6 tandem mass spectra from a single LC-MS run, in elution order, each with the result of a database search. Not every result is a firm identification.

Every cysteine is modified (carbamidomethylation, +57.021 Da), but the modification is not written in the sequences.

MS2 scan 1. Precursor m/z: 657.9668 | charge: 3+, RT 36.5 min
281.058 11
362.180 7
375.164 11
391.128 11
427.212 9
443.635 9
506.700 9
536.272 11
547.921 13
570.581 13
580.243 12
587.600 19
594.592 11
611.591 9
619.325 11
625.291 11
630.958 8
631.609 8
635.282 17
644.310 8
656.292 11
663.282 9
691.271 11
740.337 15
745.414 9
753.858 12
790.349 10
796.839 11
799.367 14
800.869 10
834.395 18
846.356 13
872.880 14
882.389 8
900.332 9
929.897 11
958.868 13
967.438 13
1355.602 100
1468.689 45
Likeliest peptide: LNM[Oxidation]ELSSVDDRYPTCR
Confidence: 0.90
Ions assigned: 967.438 [y(7)], 1355.602 [y(11)], 1468.689 [y(12) +L], 799.367 [y(13)^2 +E], 872.880 [y(14)^2 +M[Oxidation]], 929.897 [y(15)^2 +N], 375.164 [b(3) +LNM[Oxidation]], 834.395 [y(6)-H2O], 790.349 [y(13)-H2O^2], 391.128 [NM[Oxidation]E internal]

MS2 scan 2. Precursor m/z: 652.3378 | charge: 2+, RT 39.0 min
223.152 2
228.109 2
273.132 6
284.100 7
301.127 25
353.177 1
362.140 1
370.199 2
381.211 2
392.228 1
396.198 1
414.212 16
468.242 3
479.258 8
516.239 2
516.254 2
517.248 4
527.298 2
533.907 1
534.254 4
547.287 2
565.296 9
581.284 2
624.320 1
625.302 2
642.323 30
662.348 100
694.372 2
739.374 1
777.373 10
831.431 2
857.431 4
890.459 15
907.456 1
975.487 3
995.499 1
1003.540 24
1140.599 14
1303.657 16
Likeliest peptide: YHILDPPSAYK
Confidence: 0.99
Ions assigned: 381.211 [y(3) +AYK], 468.242 [y(4) +S], 565.296 [y(5) +P], 662.348 [y(6) +P], 777.373 [y(7) +D], 890.459 [y(8) +L], 1003.540 [y(9) +I], 1140.599 [y(10) +H], 301.127 [b(2) +YH], 414.212 [b(3) +I], 527.298 [b(4) +L], 642.323 [b(5) +D], 739.374 [b(6) +P], 547.287 [y(5)-H2O], 396.198 [b(3)-H2O], 273.132 [a(2)], 1303.657 [parent], 353.177 [PPSA internal], 479.258 [HILD internal], 516.239 [PPSAY internal]

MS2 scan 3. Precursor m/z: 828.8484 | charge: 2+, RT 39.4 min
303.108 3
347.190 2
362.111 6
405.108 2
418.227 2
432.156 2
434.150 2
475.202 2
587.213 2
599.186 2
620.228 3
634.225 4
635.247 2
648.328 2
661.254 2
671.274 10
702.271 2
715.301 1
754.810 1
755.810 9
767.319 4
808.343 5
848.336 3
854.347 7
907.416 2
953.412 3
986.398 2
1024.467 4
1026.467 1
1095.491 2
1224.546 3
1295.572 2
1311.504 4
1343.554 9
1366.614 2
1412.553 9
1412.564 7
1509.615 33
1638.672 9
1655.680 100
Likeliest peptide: FPTCEDVTCEAAEK
Confidence: 0.99
Ions assigned: 347.190 [y(3) +AEK], 418.227 [y(4) +A], 808.343 [y(7) +TCE], 907.416 [y(8) +V], 1311.504 [y(11) +CED], 1412.564 [y(12) +T], 1509.615 [y(13) +P], 635.247 [b(5)], 405.108 [CED internal], 432.156 [CEAA internal], 702.271 [PTCEDV internal]
Likely co-fragmented peptide: MCAAEAAVSDDNFEK, 2+, precursor 829.35. Ions: 434.150 [b(4)], 634.225 [b(6)], 767.319 [y(6)], 854.347 [y(7)], 953.412 [y(8)], 1095.491 [y(10)], 1295.572 [y(12)]

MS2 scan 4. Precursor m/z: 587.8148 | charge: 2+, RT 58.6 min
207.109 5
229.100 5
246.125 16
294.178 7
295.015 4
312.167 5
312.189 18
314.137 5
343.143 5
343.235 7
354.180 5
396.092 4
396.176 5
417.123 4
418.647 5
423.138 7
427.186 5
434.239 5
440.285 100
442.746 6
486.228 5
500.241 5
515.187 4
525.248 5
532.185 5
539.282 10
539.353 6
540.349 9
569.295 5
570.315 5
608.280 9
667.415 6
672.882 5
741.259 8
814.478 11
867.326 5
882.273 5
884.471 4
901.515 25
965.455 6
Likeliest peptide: CISFQVPPVK
Confidence: 0.99
Ions assigned: 343.235 [y(3) +PVK], 440.285 [y(4) +P], 539.353 [y(5) +V], 667.415 [y(6) +Q], 814.478 [y(7) +F], 901.515 [y(8) +S], 884.471 [y(8)-NH3], 442.746 [y(8)-NH3^2], 343.143 [b(3)-H2O], 246.125 [a(2)], 294.178 [VPP internal]

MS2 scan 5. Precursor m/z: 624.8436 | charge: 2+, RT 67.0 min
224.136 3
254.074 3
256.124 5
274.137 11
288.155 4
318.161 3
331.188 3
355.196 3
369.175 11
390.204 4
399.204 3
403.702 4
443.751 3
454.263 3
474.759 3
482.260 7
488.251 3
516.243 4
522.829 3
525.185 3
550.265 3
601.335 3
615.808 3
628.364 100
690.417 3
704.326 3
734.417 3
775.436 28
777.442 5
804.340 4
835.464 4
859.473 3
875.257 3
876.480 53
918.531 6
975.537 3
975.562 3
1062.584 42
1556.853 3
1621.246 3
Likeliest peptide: SVSVTFPGDVLK
Confidence: 0.90
Ions assigned: 628.364 [y(6)], 775.436 [y(7) +F], 876.480 [y(8) +T], 975.562 [y(9) +V], 1062.584 [y(10) +S], 274.137 [b(3) +SVS], 256.124 [b(3)-H2O], 355.196 [b(4)-H2O], 288.155 [SVT internal], 369.175 [PGDV internal], 482.260 [PGDVL internal]

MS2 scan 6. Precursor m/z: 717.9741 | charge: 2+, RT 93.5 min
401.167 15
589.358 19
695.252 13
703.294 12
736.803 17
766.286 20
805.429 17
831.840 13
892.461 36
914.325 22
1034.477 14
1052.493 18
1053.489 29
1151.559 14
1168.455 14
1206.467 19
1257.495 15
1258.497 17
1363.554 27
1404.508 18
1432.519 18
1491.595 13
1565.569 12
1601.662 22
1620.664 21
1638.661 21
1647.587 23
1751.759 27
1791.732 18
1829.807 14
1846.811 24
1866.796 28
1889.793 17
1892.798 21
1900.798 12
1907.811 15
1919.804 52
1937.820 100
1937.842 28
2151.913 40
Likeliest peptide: RLLPPRLTLISR
Confidence: 0.60
Ions assigned: 589.358 [y(5)]

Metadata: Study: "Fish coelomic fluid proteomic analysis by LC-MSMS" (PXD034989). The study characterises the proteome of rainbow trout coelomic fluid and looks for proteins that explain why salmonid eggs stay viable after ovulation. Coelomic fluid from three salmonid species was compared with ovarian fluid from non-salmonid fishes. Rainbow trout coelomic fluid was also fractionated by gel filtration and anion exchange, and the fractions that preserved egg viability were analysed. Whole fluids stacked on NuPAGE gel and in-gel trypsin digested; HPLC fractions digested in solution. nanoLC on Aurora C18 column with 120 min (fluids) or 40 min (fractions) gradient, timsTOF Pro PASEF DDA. The proteins underwent trypsin digestion. The measurements were made on timsTOF Pro.